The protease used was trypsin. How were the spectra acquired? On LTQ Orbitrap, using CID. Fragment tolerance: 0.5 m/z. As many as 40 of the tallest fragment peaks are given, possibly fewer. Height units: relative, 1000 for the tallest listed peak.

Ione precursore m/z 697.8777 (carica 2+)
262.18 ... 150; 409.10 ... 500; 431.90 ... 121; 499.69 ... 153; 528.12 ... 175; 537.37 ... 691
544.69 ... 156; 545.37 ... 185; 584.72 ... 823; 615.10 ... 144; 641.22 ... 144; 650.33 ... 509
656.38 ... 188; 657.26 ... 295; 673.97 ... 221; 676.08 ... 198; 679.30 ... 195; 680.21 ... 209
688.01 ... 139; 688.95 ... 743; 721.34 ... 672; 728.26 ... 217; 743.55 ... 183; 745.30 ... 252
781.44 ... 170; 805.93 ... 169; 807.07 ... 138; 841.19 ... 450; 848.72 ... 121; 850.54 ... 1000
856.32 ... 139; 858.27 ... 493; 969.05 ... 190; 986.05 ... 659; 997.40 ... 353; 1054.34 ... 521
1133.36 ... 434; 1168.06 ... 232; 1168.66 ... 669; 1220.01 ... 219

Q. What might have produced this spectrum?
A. ILNGFEALQFSR
Assignment confidence: firm, 99%

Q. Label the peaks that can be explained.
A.
- y2, 262.18
- y3, 409.10
- b5-NH3, 528.12
- y4, 537.37
- b5, 545.37
- y10 2+, 584.72
- y11 2+, 641.22
- y5, 650.33
- b6-H2O, 656.38
- b6-NH3, 657.26
- parent-H2O 2+, 688.95
- y6, 721.34
- b7-NH3, 728.26
- b7, 745.30
- y7, 850.54
- b8, 858.27
- y8, 997.40
- y9, 1054.34
- b10, 1133.36
- y10, 1168.66